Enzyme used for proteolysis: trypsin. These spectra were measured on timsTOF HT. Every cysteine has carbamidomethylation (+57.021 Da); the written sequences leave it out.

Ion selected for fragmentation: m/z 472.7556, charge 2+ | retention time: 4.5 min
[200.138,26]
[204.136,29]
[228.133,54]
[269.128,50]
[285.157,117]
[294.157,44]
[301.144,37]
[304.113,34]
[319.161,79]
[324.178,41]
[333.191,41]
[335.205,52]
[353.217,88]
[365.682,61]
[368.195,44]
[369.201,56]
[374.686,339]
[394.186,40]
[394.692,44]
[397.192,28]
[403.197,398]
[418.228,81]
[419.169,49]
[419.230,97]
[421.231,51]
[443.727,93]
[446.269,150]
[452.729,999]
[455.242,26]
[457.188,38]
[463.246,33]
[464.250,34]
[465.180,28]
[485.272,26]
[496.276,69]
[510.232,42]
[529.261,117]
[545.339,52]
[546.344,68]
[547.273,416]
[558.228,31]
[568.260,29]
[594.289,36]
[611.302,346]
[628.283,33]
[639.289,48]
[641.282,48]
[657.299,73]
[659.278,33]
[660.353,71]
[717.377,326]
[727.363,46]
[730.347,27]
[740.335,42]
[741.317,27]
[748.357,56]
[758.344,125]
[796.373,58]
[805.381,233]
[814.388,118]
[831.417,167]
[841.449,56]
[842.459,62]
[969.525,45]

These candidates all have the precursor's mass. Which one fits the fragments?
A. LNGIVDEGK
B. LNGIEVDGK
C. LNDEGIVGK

Candidate B, LNGIEVDGK. A count of matched b and y ions gives 7 for A, 9 for B and 4 for C.

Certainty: 0.99
Assignments: {"y2+": 204.136, "y3+": 319.161, "y4+": 418.228, "y5+": 547.273, "y6+": 660.353, "y7+": 717.377, "y8+": 831.417, "b2+": 228.133, "b3+": 285.157, "y5-H2O+": 529.261, "y8-NH3+": 814.388, "a2+": 200.138, "precursor-NH3++": 464.250}